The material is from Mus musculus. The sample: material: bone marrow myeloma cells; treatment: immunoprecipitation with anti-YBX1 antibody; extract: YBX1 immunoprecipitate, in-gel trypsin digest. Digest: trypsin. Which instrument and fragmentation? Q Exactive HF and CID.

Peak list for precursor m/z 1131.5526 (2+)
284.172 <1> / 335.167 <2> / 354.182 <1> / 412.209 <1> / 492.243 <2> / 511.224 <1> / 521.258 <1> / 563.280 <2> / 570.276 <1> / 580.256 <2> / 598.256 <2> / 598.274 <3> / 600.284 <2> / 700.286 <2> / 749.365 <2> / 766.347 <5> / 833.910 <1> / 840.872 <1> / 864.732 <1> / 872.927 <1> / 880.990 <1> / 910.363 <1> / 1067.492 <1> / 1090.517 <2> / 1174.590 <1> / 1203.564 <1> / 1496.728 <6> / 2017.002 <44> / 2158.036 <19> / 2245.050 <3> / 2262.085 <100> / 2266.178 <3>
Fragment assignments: 492.243 y6, 563.280 y7 +A, 1203.564 y14, 1496.728 y17 +PPV, 2017.002 y23, 511.224 b5, 598.274 b6 +S, 766.347 b8 +PA, 580.256 b6-H2O, 570.276 a6, 2262.085 p
Candidate sequences:
  C(pam)APPASPAPPVNPATADAAGSGSGK, probability 40%
  something unlisted, probability 60%
Precursor neutral mass: 2261.091 Da